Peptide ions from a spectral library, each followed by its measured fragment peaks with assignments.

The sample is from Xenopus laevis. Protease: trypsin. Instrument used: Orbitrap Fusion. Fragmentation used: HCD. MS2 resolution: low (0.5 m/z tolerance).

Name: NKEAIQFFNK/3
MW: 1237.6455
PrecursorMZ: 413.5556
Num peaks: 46
120.16 294 imm(F)
129.07 999 y1-H2O
130.00 383
136.02 353
147.04 472 y1
175.12 123
226.06 409 b2-NH3
240.07 213
243.19 175 b2
244.12 360 y2-NH3
261.13 341 y2
294.18 190
319.83 169
328.39 318
336.94 206
357.11 197
371.07 203
372.15 151
405.28 172
408.19 238 y3
426.04 124
443.11 260 b4
516.55 51
554.21 57
555.11 128 y4
556.13 162 b5
557.15 90
571.22 64
644.26 52
662.27 55
665.24 42
666.20 154
667.32 54
683.22 43 y5
740.30 23
741.28 22
762.28 19
763.45 23
765.39 26
796.02 16
817.11 18
845.20 14
846.17 13
856.42 16
860.41 14
866.26 23
Probability correct: 99%

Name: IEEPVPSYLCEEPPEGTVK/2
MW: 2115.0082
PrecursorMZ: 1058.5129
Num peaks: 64
129.06 440 y1-H2O
136.10 308 imm(Y)
147.08 192 y1
169.07 269
201.20 213
212.05 243
215.13 411 a2
228.07 437 y2-H2O
243.02 309 b2
244.14 442
372.11 318 b3
464.11 264
480.29 177
493.33 220 y9^2+
524.10 196
526.24 290
540.11 196 a5
568.16 370 b5
630.08 369 y6
631.14 259
711.35 306
727.28 999 y7
728.27 291 y7 isotope
734.44 320
766.23 390
774.93 942 y14^2+
800.24 263
823.22 262
853.42 230
856.39 251 y8
872.92 348 y16^2+
898.44 256
905.78 241
935.70 332
945.31 218
971.32 235
983.14 352
986.87 230
1009.24 276
1028.51 297 b9
1040.48 269
1046.20 273
1088.28 352 y10
1111.70 282
1127.85 263
1163.40 297
1165.27 258
1187.43 248
1198.52 235
1201.43 272 y11
1202.23 266
1213.32 405
1225.92 322
1253.89 270
1287.55 420
1303.65 206
1311.61 241
1317.43 227
1364.80 339
1381.15 315
1403.35 219
1462.50 204
1548.66 868 y14
1549.66 826 y14 isotope
Probability correct: 99%

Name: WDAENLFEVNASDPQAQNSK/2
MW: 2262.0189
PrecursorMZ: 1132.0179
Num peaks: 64
129.13 194 y1-H2O
130.10 108
159.06 108
204.07 111
226.16 129
244.07 166
302.12 141 b2
341.16 276
342.18 120
348.11 174 y3
357.64 109
426.15 141
428.05 138
449.23 107
454.30 123
476.31 122 y4
487.31 133
543.07 126
547.28 207 y5
600.11 106
616.29 172 b5
670.42 107
684.33 147
687.44 103
712.14 186 b6-NH3
730.14 173
772.39 999 y7
773.41 190 y7 isotope
787.26 120
798.64 131
845.37 114
887.54 163
933.52 98
957.37 125 y9-NH3
974.38 278 y9
989.32 102
995.04 133
999.98 126
1023.62 158
1032.91 196
1043.86 166
1045.39 242 y10
1059.27 196
1062.09 147
1155.39 132
1159.41 455 y11
1160.54 214 y11 isotope
1174.94 145
1226.71 129
1239.10 127
1258.50 207 y12
1259.43 168 y12 isotope
1277.12 100
1317.50 190
1326.30 208
1343.67 148
1370.54 124 y13-NH3
1387.63 151 y13
1388.65 179
1426.00 113
1471.50 194
1534.67 214 y14
1563.81 195
1564.73 128
Probability correct: 99%

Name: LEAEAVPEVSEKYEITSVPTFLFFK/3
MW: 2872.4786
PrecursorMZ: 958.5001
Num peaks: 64
129.15 166
185.07 74
197.12 67
199.13 76
201.13 200
215.09 274 a2
227.11 156
243.02 277 b2
272.11 235
294.09 153 y2
314.15 238 b3
326.07 129
343.17 68
371.09 74
383.05 123
385.10 123
401.16 124
413.16 115
425.22 84
441.16 189 y3
443.14 121 b4
469.12 88
500.10 149
514.14 207 b5
515.23 70 b5 isotope
542.18 153
554.28 98 y4
613.13 127 b6
670.34 123
671.32 91
701.22 66 y5
786.27 63
833.33 77
898.02 65
899.41 611 y7
900.39 372 y7 isotope
901.34 138
954.73 71
962.38 162
1018.58 63
1075.50 125
1076.36 113
1085.54 187 y9
1086.58 80 y9 isotope
1131.31 999 y19^2+
1132.08 511
1133.10 75
1181.04 176 y20^2+
1186.62 274 y10
1187.55 198 y10 isotope
1217.03 93 b22^2+
1245.49 82
1263.56 62
1280.88 106 y22^2+
1299.64 86 y11
1300.66 93
1316.73 215
1344.60 76
1362.68 77
1363.64 100
1428.49 117
1429.57 94
1591.65 122 y13
1592.76 90 y13 isotope
Probability correct: 99%

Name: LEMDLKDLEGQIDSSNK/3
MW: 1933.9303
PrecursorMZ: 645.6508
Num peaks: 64
120.15 346
129.08 796 y1-H2O
130.12 231
146.99 190 y1
159.09 205
175.02 187
215.12 999 a2
216.12 361
226.07 251
233.13 229
243.07 723 b2
261.09 293 y2
306.05 297
307.09 174
315.08 157
341.71 124
348.15 141 y3
364.31 209
407.24 111
419.03 112
420.07 115
435.08 388 y4
443.57 137
489.17 143 b4 or y9^2+
525.88 145
550.13 643 y5
561.48 375
577.24 169
598.31 314
599.28 158
632.68 175
663.21 309 y6
664.25 194
667.41 243 y12^2+
713.36 176 b6-NH3
717.26 880
723.95 200 y13^2+
724.93 164
757.25 337
758.26 308
838.42 288
846.49 304
847.35 333 y15^2+
848.33 717 y8
871.38 477
895.36 249 b16^2+
911.58 346 y16^2+
912.57 126
944.38 237
977.37 221 y9
983.24 151
984.46 228
1001.39 71
1012.47 87
1035.57 89
1047.57 136
1090.40 143 y10
1091.39 102 y10 isotope
1108.43 171
1127.37 71 b10-NH3
1205.48 270 y11
1206.45 193 y11 isotope
1207.48 122
1273.49 73
Probability correct: 99%

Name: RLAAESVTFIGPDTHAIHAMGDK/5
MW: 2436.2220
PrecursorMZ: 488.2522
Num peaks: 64
120.15 307 imm(F)
129.12 380 a1 or y1-H2O
130.05 337
136.13 223
147.16 283 y1
175.07 295
201.13 164
221.08 999
222.09 149
233.17 305
249.07 371
270.06 166 b2
303.12 142
314.28 154
319.11 195 y3
322.14 121
341.14 119 b3
392.83 126
412.22 268 b4
414.87 264 b8^2+
431.53 278 y12^3+
450.30 430 y4
451.11 250
513.18 185
521.12 283 y5
522.19 154
541.24 582 b5
542.25 230 b5 isotope
598.33 387 y11^2+
600.35 310
610.21 454 b6-H2O
628.25 625 b6
675.32 883 y13^2+
676.29 325
699.28 290
727.30 189 b7
728.38 100 b7 isotope
731.89 216 y14^2+
732.97 108
771.26 156 y7
772.33 135
810.29 232 b8-H2O
811.46 121 b8-H2O isotope
829.42 118
842.35 318 y8
843.36 145 y8 isotope
844.28 71
901.31 35
929.40 51
975.45 43 b9
976.56 39
979.37 117 y9
980.38 52 y9 isotope
1013.46 38 y19^2+
1014.44 24
1031.35 50
1080.43 74 y10
1081.64 26
1082.49 44
1195.43 27 y11
1196.90 19
1203.53 19
1204.32 26
1205.41 19
Probability correct: 99%